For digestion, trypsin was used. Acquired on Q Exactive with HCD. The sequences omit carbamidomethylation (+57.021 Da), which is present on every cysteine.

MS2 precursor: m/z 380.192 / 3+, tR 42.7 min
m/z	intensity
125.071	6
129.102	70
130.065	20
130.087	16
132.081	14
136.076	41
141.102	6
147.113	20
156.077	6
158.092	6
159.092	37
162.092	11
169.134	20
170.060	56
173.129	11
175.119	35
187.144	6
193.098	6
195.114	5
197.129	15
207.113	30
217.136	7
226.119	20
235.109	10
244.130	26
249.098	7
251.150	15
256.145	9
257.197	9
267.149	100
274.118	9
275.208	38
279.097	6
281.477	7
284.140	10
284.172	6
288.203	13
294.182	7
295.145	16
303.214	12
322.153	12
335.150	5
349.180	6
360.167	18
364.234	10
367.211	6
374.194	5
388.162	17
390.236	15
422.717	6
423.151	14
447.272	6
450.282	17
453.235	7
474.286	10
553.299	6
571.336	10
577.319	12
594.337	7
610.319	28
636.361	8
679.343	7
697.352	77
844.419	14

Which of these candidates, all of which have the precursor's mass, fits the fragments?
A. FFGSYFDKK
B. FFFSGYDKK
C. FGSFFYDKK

B
Matched ions (b and y): 6 for A, 10 for B and 4 for C.

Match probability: 0.99
Peak assignments: 129.102 -> y1-H2O, 130.087 -> y1-NH3, 136.076 -> Imm-Y, 147.113 -> y1, 257.197 -> y2-H2O, 267.149 -> a2, 275.208 -> y2, 295.145 -> b2, 349.180 -> y6²⁺, 390.236 -> y3, 422.717 -> y7²⁺, 423.151 -> int(SGYD), 553.299 -> y4, 610.319 -> y5, 679.343 -> y6-H2O, 697.352 -> y6, 844.419 -> y7